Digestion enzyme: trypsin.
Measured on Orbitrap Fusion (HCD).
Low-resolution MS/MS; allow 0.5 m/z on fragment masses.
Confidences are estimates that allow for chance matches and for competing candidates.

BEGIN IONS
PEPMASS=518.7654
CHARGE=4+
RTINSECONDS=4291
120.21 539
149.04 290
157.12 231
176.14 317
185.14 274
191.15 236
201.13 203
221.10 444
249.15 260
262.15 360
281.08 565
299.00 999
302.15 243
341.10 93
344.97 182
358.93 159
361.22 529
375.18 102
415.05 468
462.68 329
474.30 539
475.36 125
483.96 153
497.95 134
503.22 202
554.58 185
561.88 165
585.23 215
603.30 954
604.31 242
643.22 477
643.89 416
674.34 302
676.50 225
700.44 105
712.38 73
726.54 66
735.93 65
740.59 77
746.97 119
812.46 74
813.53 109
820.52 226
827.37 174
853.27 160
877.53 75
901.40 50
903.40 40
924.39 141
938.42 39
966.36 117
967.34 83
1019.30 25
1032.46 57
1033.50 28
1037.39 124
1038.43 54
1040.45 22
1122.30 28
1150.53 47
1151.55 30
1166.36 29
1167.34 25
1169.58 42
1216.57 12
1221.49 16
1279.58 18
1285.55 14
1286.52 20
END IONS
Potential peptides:
1. FTALFDAHHMNIAELVSR 99%
Modified residues: none; Elemental formula: C93H142N26O26S; Monoisotopic mass: 2071.0309 Da; Precursor error: +0.8 ppm; Intensity explained: 45%; Bonds covered: 12 of 17; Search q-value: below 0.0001; Precursor neutral mass: 2071.032 Da; Order not shown by the fragments: F1-T2, A3-L4, D6-H8, S17-R18
Ion assignments: y5 603.30 | y4 474.30 | F immonium 120.21 | y3 361.22 | b11^2+ 643.22 | a2 221.10 | y2 262.15 | y6 674.34 | b2 249.15 | b3-H2O or y5^2+ 302.15 | y5 iso1 604.31 | y1-H2O 157.12 | y14^2+ 820.52 | y10^2+ or y15^3+ 585.23 | y4 iso1 475.36 | y13^2+ 746.97 | b13-H2O^2+ 726.54 | y9 1032.46 | y8 901.40 | y10 1169.58 | b8 903.40 | y9 iso1 1033.50 | b9 1040.45 | b11 1285.55